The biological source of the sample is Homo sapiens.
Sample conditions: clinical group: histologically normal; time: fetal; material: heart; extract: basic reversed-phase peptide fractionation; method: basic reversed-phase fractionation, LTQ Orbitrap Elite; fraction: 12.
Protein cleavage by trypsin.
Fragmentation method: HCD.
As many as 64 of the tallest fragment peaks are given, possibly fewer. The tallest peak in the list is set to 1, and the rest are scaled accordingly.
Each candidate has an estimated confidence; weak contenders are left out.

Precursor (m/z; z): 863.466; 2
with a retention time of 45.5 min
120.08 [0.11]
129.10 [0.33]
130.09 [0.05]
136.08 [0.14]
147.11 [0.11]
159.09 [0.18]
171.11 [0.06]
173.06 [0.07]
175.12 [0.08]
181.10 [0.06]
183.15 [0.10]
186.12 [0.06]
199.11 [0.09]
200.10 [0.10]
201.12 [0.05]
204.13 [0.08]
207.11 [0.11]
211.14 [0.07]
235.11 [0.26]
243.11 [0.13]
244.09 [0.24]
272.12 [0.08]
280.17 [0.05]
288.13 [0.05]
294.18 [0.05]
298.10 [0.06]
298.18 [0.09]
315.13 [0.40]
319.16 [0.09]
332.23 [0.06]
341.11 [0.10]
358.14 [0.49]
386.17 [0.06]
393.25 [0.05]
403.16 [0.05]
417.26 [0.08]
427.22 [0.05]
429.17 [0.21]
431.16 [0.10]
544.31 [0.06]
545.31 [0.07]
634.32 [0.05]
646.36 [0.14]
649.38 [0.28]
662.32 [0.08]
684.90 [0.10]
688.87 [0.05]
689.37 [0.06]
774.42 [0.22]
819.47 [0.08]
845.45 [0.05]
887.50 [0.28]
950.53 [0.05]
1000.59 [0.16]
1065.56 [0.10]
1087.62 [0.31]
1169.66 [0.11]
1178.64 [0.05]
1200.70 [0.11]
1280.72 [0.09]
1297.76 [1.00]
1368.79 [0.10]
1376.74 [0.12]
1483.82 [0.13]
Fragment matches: {"147.11": "y1 +K", "417.26": "y4 +GGR", "545.31": "y5 +Q", "646.36": "y6 +T", "774.42": "y7 +Q", "887.50": "y8 +L", "1000.59": "y9 +L", "1087.62": "y10 +S", "544.31": "y10++", "1200.70": "y11 +L", "1297.76": "y12 +P", "649.38": "y12++", "1368.79": "y13 +A", "684.90": "y13++", "1483.82": "y14 +D", "243.11": "b2 +(+43.01)-AQ", "358.14": "b3 +D", "429.17": "b4 +A", "129.10": "y1-H2O", "130.09": "y1-NH3", "1280.72": "y12-NH3", "341.11": "b3-NH3", "183.15": "int. PL-CO", "201.12": "int. LS", "211.14": "int. PL", "244.09": "int. QD", "280.17": "int. PLS-H2O", "298.18": "int. PLS", "315.13": "int. QDA"}
Likeliest peptide: (+43.01)-AQDAPLSLLQTQGGRK
Chance of being right: 98%
Next best: n/a
Calculated mass: 1724.9169 Da; Cleavages seen: 12 of 15; Source protein: Nestin (NES, P48681); Precursor neutral mass: 1724.917 Da